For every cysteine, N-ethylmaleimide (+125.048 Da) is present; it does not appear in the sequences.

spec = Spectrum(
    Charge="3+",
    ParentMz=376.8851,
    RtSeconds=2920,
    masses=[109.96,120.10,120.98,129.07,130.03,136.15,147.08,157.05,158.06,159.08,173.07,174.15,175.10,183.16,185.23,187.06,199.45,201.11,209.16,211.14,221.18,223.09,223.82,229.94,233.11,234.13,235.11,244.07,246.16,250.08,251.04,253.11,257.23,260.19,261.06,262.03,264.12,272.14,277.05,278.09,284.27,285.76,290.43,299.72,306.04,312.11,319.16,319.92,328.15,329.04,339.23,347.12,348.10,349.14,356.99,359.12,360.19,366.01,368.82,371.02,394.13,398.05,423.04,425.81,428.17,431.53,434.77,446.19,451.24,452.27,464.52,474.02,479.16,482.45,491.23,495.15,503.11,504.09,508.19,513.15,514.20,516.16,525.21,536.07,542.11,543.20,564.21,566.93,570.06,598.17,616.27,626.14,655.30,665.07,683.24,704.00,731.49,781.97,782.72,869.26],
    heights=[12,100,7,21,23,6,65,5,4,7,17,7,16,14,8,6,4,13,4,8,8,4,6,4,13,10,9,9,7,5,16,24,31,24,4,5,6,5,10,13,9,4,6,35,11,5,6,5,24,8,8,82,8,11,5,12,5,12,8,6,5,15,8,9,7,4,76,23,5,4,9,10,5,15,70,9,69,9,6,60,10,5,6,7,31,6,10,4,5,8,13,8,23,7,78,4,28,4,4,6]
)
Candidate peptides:
1. FLHDLGVSIK, 99%
Modified residues: none | Molecular formula: C53H85N13O14 | Error: -0.4 ppm | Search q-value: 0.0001 | Measured neutral mass: 1127.633 Da | Order not shown by the fragments: none
Labelled peaks: 147.08 is y1, 260.19 is y2, 347.12 is y3, 446.19 is y4, 503.11 is y5, 616.27 is y6, 731.49 is y7, 366.01 is y7(2+), 434.77 is y8(2+), 491.23 is y9(2+), 398.05 is b3, 513.15 is b4, 257.23 is b4(2+), 626.14 is b5, 683.24 is b6, 869.26 is b8, 129.07 is y1-H2O, 130.03 is y1-NH3, 428.17 is y4-H2O, 495.15 is b4-H2O, 233.11 is a2, 109.96 is immonium H, 120.10 is immonium F, 504.09 is y5 M+1, 514.20 is b4 M+1

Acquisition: Proteins were cut into peptides with trypsin. Tandem mass spectra were obtained on Orbitrap Fusion Lumos by means of HCD fragmentation. Fragment tolerance: 0.5 m/z.